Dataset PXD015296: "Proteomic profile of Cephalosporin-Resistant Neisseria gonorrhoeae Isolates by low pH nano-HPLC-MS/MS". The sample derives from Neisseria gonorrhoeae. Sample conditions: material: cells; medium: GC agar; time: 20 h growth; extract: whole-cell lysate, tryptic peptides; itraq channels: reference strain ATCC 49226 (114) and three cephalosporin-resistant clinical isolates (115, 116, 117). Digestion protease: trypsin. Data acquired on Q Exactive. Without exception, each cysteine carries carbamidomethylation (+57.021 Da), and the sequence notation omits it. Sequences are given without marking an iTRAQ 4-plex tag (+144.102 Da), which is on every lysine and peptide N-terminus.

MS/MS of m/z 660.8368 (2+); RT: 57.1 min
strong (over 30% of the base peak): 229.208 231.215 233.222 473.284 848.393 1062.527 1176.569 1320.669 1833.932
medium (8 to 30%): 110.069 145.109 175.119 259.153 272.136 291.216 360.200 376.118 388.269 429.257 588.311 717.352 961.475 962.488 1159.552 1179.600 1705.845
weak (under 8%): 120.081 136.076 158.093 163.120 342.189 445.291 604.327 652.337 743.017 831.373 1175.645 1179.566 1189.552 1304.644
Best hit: NTIMEDIANR, 99%
Modified residues: only the fixed ones | Elemental formula: C51[13C]3H93N16[15N]O19S | Matched intensity: 47% | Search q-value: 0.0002 | Taxon: Neisseria gonorrhoeae | Stretches of unproven order: A8-N9
Matched peaks: 145.109 is intact tag, 158.093 is y1-NH3, 175.119 is y1, 259.153 is b1, 272.136 is y2-NH3, 342.189 is b2-H2O, 360.200 is b2, 376.118 is int MED, 445.291 is a3, 473.284 is b3, 588.311 is y5, 604.327 is b4, 717.352 is y6, 831.373 is b6-NH3, 848.393 is b6, 961.475 is b7, 1062.527 is y9, 1320.669 is prec